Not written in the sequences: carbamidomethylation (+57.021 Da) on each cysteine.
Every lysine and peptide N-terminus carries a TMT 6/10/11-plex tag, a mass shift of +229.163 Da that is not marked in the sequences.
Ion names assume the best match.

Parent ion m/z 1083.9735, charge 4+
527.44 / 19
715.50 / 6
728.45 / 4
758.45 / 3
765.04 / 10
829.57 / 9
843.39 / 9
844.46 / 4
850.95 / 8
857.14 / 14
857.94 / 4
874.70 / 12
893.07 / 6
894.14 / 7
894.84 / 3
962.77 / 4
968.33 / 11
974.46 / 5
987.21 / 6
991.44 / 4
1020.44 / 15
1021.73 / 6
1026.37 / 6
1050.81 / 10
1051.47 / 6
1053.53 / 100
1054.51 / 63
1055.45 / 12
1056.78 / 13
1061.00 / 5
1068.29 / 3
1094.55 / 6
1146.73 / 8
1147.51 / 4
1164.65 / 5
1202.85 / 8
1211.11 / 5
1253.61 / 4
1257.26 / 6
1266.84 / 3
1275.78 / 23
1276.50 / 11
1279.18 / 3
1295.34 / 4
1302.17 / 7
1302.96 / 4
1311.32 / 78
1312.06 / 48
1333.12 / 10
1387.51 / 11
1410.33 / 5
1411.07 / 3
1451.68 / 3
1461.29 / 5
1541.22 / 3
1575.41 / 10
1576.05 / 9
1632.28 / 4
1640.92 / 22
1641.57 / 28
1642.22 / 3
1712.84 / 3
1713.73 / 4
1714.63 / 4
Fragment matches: y8 = 1053.53, b21++ = 1311.32, y8 isotope = 1054.51, b20++ = 1275.78, b27++ = 1640.92, y8++ = 527.44, y14++ = 857.14, b26+++ = 1056.78, b21+++ = 874.70, b11++ or b18+++ = 765.04, y27++ = 1576.05, y6 = 843.39, b12++ = 829.57, b18++ = 1146.73, b20+++ = 850.95, b10++ = 715.50, b19++ = 1211.11, b23++ = 1410.33, y5 = 728.45, y10 = 1253.61, y14 isotope = 1713.73, y6 isotope = 844.46, y14 = 1712.84, b24-H2O++ = 1451.68
Candidate: HTEDREEGMDVEEGEM(+15.99)GDEEAPTTCSIPIDYNLYR (98%)
Modifications: oxidation on M16
Molecular formula: C176[13C]4H275N46[15N]O71S3
Error: +0.7 ppm
Intensity explained: 59%
Backbone bonds with an ion: 13 of 34
From protein: THO complex subunit 1 (THOC1, Q96FV9)
Residues: 202-236
Precursor neutral mass: 4331.865 Da
Stretches of unproven order: H1-G8, M9-D10, V11-E12, E13-D18, P22-T23, T24-C25, P28-I29, Y31-R35

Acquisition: The sample was prepared from Homo sapiens. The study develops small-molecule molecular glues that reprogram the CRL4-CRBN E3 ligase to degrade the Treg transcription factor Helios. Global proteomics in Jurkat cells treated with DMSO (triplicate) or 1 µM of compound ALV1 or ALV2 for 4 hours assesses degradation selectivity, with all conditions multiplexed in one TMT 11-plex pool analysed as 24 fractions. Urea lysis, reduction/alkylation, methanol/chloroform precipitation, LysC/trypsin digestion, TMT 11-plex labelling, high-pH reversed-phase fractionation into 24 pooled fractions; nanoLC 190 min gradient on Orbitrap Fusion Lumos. Recorded for this sample: run type: fraction series; strain: Jurkat; material: cells; health: T-cell acute lymphoblastic leukemia cell line; time: 4 hours; tmt channels: vehicle (DMSO) x3, ALV1 1 µM, ALV2 1 µM; fraction: 2. enzyme=trypsin. Tandem mass spectra were obtained on Orbitrap Fusion Lumos by means of CID fragmentation. Fragment masses are of low resolution, good to about 0.5 m/z.